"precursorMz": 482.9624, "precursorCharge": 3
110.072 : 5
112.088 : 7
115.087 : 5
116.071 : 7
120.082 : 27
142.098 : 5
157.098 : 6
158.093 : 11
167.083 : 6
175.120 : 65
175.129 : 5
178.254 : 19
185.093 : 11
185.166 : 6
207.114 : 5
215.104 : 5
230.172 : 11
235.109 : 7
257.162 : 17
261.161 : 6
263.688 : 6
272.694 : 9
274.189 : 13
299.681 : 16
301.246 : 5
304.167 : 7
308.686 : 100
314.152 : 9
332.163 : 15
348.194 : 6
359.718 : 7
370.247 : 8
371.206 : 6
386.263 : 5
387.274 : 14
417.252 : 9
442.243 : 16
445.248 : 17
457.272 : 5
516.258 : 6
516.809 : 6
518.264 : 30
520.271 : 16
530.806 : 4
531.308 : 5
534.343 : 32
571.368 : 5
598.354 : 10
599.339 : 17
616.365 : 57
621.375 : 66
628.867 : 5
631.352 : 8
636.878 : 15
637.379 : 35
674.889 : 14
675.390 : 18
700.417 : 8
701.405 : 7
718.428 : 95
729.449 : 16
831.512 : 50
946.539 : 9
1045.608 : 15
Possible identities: no peptide assigned

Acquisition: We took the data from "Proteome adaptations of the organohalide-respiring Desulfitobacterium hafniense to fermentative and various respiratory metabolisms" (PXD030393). organism=Desulfitobacterium hafniense DCB-2. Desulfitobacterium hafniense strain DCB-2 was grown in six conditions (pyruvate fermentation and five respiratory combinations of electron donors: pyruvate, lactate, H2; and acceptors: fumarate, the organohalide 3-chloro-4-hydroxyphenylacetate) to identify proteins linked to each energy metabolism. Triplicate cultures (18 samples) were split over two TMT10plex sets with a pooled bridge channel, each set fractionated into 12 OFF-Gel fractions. The sample: strain: DCB-2; material: cells; extract: OFF-Gel peptide fraction; fraction: 09. Digestion was done with trypsin. These are HCD spectra acquired on Orbitrap Fusion Lumos.